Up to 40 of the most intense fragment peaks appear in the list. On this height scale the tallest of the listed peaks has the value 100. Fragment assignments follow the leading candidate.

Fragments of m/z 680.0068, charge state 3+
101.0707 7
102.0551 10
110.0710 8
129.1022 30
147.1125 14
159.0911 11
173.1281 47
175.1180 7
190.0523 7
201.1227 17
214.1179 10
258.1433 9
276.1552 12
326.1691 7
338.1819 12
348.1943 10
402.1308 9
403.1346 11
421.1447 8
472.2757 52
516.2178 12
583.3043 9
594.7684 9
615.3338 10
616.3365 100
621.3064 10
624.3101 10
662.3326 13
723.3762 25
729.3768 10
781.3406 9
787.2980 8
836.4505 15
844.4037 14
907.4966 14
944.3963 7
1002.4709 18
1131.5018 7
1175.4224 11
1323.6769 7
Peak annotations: y1+ = 147.1125, y2+ = 276.1552, y4+ = 472.2757, y6+ = 729.3768, y7+ = 844.4037, y9+ = 1002.4709, b2+ = 201.1227, b6+ = 624.3101, b7+ = 723.3762, b9+ = 907.4966, y1-H2O+ = 129.1022, y2-H2O+ = 258.1433, y5-NH3+ = 583.3043, a2+ = 173.1281, PVE internal = 326.1691, imm Q = 101.0707, imm E = 102.0551, imm H = 110.0710
Shortlist: {"TVTQHGVLAEGTDEQPVEK": "almost certain, 99%"}
Elemental formula: C86H140N24O33; Share of listed intensity explained: 51%; Backbone bonds with an ion: 10 of 18; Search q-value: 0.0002; Protein match: Nesprin-1-like (LOC116308019, A0A6P8J3K3); Neutral mass: 2036.999 Da

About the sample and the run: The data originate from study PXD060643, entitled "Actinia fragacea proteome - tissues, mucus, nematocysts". The sample was taken from Actinia fragacea. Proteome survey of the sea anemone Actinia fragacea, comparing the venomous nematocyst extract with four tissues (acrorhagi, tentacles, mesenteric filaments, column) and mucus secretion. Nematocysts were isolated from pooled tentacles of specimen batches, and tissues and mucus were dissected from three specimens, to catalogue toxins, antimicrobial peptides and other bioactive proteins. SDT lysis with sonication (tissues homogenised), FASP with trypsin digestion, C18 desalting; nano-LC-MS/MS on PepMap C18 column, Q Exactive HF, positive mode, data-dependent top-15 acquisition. Sample details: extract: SDT buffer protein extract, trypsin digest. Proteins were digested with trypsin. For these measurements the instrument was Q Exactive HF.